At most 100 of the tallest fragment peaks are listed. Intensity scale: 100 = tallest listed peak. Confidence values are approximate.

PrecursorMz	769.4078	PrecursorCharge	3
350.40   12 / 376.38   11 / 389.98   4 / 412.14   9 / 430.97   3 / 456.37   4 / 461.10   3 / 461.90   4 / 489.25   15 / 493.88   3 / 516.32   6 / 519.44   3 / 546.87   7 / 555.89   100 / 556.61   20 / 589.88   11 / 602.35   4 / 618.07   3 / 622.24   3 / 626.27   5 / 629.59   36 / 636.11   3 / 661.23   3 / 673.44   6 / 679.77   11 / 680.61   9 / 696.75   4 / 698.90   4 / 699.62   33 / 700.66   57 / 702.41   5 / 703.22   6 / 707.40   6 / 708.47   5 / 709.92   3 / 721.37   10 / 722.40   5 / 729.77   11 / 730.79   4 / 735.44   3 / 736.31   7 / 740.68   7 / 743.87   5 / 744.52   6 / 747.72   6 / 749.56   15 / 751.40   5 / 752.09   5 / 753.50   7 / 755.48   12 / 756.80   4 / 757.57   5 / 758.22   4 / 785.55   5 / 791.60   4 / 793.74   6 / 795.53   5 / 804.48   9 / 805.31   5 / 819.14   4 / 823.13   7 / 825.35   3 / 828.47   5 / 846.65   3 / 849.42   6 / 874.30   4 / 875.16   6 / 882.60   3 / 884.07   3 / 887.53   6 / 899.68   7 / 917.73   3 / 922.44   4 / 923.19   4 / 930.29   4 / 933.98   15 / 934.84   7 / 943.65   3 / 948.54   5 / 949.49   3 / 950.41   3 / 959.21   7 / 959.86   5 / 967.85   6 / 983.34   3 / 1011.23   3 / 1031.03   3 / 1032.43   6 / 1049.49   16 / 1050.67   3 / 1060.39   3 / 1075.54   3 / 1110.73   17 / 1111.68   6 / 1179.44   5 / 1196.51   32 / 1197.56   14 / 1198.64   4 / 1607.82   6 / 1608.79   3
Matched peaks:
376.38	y1
489.25	y2
602.35	y3
699.62	y4
350.40	y4(2+)
828.47	y5
1110.73	y8
555.89	y8(2+)
629.59	y9(2+)
679.77	y10(2+)
729.77	y11(2+)
793.74	y12(2+)
875.16	y13(2+)
959.21	y15(2+)
721.37	b6
849.42	b7
948.54	b8
1049.49	b9
1196.51	b10
1607.82	b14
804.48	b14(2+)
589.88	b10-H2O(2+)
722.40	b6 isotope
949.49	b8 isotope
1050.67	b9 isotope
1111.68	y8 isotope
1197.56	b10 isotope
1608.79	b14 isotope
Candidate: NM[Oxidation]QPAYQVTFPGQEPILK[TMT6plex]
Conf.: 99%
Mods: oxidation on M2 and a TMT 6/10/11-plex tag on K18 | Molecular formula: C102[13C]4H165N24[15N]O30S | Theoretical neutral mass: 2305.1979 Da | Backbone bonds with an ion: 12 of 17 | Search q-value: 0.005 | Protein: Eukaryotic translation initiation factor 2D (Eif2d, Q61211) | Taxon: Mus musculus | Neutral mass: 2305.202 Da | Residues whose order the peaks leave open: N1-Q3, P4-A5, P11-Q13

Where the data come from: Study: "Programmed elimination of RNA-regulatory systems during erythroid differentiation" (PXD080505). Species in the dataset: Homo sapiens and Mus musculus. Recorded for this sample: material: sorted blood reticulocytes; method: TMT multiplexed, SPS-MS3 with FAIMS; fraction: BPRP fraction 03. Digestion: trypsin. Peptides were fragmented with CID. Fragments were measured at unit resolution, so match them within 0.5 m/z.